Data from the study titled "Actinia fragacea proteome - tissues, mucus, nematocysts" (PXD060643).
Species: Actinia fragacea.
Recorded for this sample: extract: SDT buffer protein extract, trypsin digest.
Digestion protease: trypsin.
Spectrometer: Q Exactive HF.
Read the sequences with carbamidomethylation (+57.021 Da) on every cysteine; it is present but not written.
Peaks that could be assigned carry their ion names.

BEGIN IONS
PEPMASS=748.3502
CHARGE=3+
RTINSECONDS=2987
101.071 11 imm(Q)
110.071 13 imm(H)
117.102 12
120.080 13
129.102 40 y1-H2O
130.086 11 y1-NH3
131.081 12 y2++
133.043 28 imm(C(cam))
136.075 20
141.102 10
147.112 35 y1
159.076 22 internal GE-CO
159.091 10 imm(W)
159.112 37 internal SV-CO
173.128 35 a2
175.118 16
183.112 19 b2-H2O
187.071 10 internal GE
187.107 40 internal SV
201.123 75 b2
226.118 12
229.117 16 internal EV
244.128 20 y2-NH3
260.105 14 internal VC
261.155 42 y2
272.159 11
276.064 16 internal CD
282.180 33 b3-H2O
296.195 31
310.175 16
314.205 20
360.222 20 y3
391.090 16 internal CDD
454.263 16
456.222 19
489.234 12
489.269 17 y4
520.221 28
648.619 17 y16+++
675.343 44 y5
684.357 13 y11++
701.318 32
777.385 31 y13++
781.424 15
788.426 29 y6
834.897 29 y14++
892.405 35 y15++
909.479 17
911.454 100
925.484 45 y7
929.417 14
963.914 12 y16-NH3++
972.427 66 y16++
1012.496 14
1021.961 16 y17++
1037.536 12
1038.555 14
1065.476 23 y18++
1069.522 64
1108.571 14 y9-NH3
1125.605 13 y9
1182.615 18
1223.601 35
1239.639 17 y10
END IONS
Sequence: ISVCDDGEQNSIHLWEVNK [0.99]
Theoretical neutral mass: 2242.0324 Da | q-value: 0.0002 | Protein match: Lethal(2) giant larvae protein homolog 1-like isoform X1 (LOC116296285, A0A6P8I5D4) | Location: 94-112 | Observed mass: 2242.029 Da | Residues whose order the peaks leave open: G7-E8, S11-I12